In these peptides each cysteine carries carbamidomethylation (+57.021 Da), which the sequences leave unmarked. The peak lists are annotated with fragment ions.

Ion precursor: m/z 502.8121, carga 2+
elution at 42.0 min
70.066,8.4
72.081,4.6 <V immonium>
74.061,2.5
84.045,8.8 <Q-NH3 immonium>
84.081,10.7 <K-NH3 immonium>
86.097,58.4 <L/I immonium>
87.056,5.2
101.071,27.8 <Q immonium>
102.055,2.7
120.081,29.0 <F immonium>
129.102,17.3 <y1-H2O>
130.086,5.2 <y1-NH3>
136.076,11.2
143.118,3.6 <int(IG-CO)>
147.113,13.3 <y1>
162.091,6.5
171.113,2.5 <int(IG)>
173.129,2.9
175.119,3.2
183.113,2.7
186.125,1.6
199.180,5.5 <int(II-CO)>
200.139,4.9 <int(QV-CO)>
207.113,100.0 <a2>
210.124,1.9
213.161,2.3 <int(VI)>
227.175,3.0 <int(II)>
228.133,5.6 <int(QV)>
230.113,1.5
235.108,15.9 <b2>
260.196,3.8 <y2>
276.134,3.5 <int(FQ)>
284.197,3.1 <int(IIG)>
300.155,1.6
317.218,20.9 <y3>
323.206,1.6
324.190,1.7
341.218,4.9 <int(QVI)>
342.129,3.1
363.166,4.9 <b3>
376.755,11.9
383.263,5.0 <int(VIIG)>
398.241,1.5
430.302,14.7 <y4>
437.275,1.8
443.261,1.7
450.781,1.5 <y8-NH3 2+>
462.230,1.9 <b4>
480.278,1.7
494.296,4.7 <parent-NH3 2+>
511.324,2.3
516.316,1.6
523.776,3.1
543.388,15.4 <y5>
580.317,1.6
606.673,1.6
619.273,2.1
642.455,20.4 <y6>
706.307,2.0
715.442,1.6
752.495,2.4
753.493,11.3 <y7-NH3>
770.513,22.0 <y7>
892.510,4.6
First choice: SFQVIIGLK 0.99
PTMs: none; Monoisotopic mass: 1003.6066 Da; Error: +3.0 ppm; Intensity explained: 82%; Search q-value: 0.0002; From protein: PTS system maltose-specific EIICB component (glvC, B0MHX6); Species: Anaerostipes caccae; Order not shown by the fragments: S1-F2

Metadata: Organisms in this study: Anaerostipes caccae and Pseudoramibacter alactolyticus. The sample: material: cells; time: mid-exponential phase. Protein digestion was performed with trypsin. Peptides were fragmented with HCD and the spectra were recorded on Q Exactive.